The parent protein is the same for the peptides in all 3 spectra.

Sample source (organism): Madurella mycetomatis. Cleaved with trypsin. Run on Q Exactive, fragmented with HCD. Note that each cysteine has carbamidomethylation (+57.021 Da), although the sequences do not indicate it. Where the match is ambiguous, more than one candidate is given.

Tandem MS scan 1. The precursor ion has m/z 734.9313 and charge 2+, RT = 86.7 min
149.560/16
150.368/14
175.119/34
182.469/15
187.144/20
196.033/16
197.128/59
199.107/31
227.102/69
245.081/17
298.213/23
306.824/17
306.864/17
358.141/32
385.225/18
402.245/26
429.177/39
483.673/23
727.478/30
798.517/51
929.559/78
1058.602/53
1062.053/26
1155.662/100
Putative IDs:
  LTVPEMAVLIGGLR (confidence 99%)
Peaks accounted for:
ion	m/z
y11	1155.662
y9	929.559
int(PE)	227.102
b2-H2O	197.128
y10	1058.602
y8	798.517
int(PEMA)	429.177
y1	175.119
int(PEM)	358.141
int(PE-CO)	199.107
y7	727.478
y4	402.245
a2	187.144
y4-NH3	385.225

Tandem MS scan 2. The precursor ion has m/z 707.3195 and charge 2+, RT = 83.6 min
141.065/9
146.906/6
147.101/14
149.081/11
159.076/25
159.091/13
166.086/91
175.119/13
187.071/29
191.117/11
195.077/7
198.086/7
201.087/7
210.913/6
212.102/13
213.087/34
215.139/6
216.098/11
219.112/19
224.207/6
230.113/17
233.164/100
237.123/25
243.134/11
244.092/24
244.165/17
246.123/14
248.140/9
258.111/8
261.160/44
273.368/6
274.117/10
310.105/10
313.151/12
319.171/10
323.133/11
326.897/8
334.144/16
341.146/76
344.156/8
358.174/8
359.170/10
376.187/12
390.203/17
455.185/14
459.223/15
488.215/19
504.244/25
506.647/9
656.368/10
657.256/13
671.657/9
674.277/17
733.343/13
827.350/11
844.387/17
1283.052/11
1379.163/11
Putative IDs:
  FLENPDQFADAF (confidence 99%)
Peaks accounted for:
ion	m/z
a2	233.164
y1	166.086
int(ENP)	341.146
b2	261.160
y2	237.123
b4	504.244
int(PDQF)	488.215
y2-H2O	219.112
b7	844.387
int(PDQFAD)	674.277
b3	390.203
y3-H2O	334.144
int(NPDQ)	455.185
int(ENP-H2O)	323.133
b7-NH3	827.350
int(ADA)	258.111

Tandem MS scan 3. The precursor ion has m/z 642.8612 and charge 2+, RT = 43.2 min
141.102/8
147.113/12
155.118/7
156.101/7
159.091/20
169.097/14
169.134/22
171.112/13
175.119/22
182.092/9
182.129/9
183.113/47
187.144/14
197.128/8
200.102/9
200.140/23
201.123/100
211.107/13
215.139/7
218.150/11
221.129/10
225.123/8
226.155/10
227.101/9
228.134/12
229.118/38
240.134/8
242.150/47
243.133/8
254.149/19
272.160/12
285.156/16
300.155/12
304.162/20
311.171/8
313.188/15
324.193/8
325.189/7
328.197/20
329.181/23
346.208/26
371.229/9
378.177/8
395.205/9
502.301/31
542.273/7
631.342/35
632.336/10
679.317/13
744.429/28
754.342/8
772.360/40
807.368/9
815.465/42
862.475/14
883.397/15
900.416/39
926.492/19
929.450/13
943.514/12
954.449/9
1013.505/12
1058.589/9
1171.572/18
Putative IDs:
  EVLQALEGVQAK (confidence 99%)
Peaks accounted for:
ion	m/z
a2	201.123
y8	815.465
b2	229.118
y6	631.342
y5	502.301
y7	744.429
y3	346.208
y3-NH3	329.181
y2-H2O	200.140
y3-H2O	328.197
y9-NH3	926.492
int(GVQ)	285.156
int(LQA)	313.188
b2-H2O	211.107
y1	147.113
int(LEG)	300.155
y9	943.514
y2	218.150
b3-H2O	324.193

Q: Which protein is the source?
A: Catalase-peroxidase (katG, A0A175WC99).

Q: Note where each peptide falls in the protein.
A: FLENPDQFADAF (405-416), EVLQALEGVQAK (523-534), LTVPEMAVLIGGLR (621-634).

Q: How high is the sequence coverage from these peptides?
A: In residues: 38 of 753, or 5%.